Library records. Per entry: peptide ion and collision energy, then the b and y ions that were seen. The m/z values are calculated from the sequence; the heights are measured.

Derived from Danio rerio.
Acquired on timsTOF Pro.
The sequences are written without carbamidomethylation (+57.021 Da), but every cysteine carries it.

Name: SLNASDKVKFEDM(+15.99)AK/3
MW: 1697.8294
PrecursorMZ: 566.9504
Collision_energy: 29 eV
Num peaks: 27
201.123 16 b2
218.150 30 y2
315.166 41 b3
365.185 16 y3
378.665 29 y6++
386.203 29 b4
442.713 50 y7++
472.264 48 b9++
480.212 20 y4
492.247 16 y8++
545.798 37 b10++
556.294 37 y9++
588.262 22 b6
609.255 32 y5
613.808 19 y10++
657.324 66 y11++
692.842 100 y12++
716.357 35 b7
741.351 27 b13++
749.864 100 y13++
756.323 55 y6
806.406 33 y14++
815.426 25 b8
884.418 37 y7
943.521 14 b9
983.487 6 y8
1111.582 14 y9

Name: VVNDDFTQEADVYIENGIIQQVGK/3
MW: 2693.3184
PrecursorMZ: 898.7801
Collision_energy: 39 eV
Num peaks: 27
303.203 16 y3
313.187 13 b3
428.214 14 b4
431.261 24 y4
478.780 9 y9++
543.241 23 b5
543.301 18 y10++
559.320 32 y5
599.843 53 y11++
672.404 100 y6
681.375 18 y12++
690.309 21 b6
730.909 9 y13++
785.488 19 y7
791.357 15 b7
842.509 28 y8
919.416 20 b8
956.552 30 y9
1048.458 14 b9
1085.595 44 y10
1119.495 3 b10
1198.679 11 y11
1234.522 7 b11
1248.598 9 y22++
1333.591 9 b12
1361.742 3 y12
1496.654 7 b13

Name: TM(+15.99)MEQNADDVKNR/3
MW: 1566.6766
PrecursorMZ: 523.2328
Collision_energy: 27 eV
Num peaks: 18
258.666 81 y4++
289.162 65 y2
380.131 53 b3
409.212 56 y7++
417.257 100 y3
466.233 69 y8++
509.173 25 b4
516.325 62 y4
530.263 48 y9++
594.784 47 y10++
631.352 55 y5
637.232 13 b5
733.822 31 y12++
746.379 13 y6
817.416 39 y7
931.459 12 y8
1052.366 13 b9
1059.518 16 y9

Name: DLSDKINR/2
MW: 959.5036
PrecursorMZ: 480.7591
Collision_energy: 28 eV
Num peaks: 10
229.118 16 b2
289.162 29 y2
316.150 14 b3
402.246 46 y3
431.177 10 b4
530.341 52 y4
645.368 55 y5
672.356 7 b6
732.400 100 y6
845.484 12 y7

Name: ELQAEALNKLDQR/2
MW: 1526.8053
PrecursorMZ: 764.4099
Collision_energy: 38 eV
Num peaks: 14
243.134 25 b2
303.178 100 y2
371.193 53 b3
418.204 51 y3
442.230 38 b4
531.289 38 y4
571.272 10 b5
642.309 22 b6
659.383 57 y5
773.426 39 y6
886.510 20 y7
957.548 10 y8
1086.590 57 y9
1157.627 22 y10

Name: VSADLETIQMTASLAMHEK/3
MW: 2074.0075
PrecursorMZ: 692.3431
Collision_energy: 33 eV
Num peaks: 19
364.692 65 y6++
408.208 72 y7++
413.214 76 y3
544.255 76 y4
615.292 28 y5
615.298 51 b6
623.800 44 y11++
716.346 62 b7
728.376 13 y6
730.865 15 y13++
795.387 13 y14++
815.408 39 y7
886.445 100 y8
909.442 17 y16++
944.961 52 y17++
987.493 31 y9
988.477 31 y18++
1118.533 25 y10
1246.592 39 y11

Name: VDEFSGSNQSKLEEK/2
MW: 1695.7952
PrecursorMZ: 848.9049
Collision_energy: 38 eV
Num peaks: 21
215.103 38 b2
276.155 76 y2
344.145 34 b3
405.198 100 y3
491.214 31 b4
518.282 58 y4
578.246 50 b5
635.267 60 b6
646.377 22 y5
722.299 44 b7
733.409 39 y6
836.342 25 b8
964.401 61 b9
975.511 11 y8
1051.433 25 b10
1062.543 36 y9
1119.564 36 y10
1179.528 25 b11
1206.596 26 y11
1353.664 14 y12
1421.654 11 b13

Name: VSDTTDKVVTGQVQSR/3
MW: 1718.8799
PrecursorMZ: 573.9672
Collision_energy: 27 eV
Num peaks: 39
262.151 10 y2
302.135 24 b3
337.683 15 y6++
374.180 13 b7++
388.206 28 y7++
390.210 69 y3
403.182 44 b4
423.714 16 b8++
437.741 6 y8++
473.248 11 b9++
487.275 12 y9++
489.278 100 y4
504.230 17 b5
523.772 13 b10++
551.322 22 y10++
552.283 2 b11++
608.836 19 y11++
616.312 12 b12++
617.337 49 y5
619.257 13 b6
659.360 39 y12++
665.846 7 b13++
674.358 73 y6
709.884 25 y13++
729.875 12 b14++
747.352 35 b7
767.397 87 y14++
775.406 14 y7
810.913 18 y15++
846.420 32 b8
874.474 56 y8
945.489 8 b9
973.543 36 y9
1046.536 5 b10
1101.637 12 y10
1103.558 5 b11
1216.664 2 y11
1231.616 9 b12
1330.685 3 b13

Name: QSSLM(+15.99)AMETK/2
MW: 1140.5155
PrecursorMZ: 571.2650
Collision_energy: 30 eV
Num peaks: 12
216.098 44 b2
248.160 42 y2
303.130 70 b3
377.203 61 y3
508.244 88 y4
563.249 52 b5
579.281 84 y5
726.316 100 y6
839.400 14 y7
926.432 33 y8
995.417 31 b9
1013.464 77 y9

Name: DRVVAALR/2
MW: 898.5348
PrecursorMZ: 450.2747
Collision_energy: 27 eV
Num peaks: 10
272.135 46 b2
359.240 13 y3
371.204 14 b3
430.277 36 y4
470.272 24 b4
529.346 20 y5
541.309 48 b5
612.346 100 b6
628.414 28 y6
725.430 42 b7

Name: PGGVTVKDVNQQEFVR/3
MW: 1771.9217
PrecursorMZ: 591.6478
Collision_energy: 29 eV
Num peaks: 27
212.103 46 b3
274.187 20 y2
311.171 40 b4
377.708 65 b8++
412.219 29 b5
421.256 61 y3
427.243 52 b9++
484.264 41 b10++
511.287 29 b6
548.293 9 b11++
550.298 65 y4
612.323 35 b12++
631.828 49 y10++
639.382 26 b7
676.844 43 b13++
678.357 87 y5
681.362 15 y11++
731.886 38 y12++
754.409 41 b8
806.416 56 y6
809.931 81 y14++
838.442 100 y15++
853.478 50 b9
920.458 35 y7
1019.527 29 y8
1134.554 25 y9
1262.649 8 y10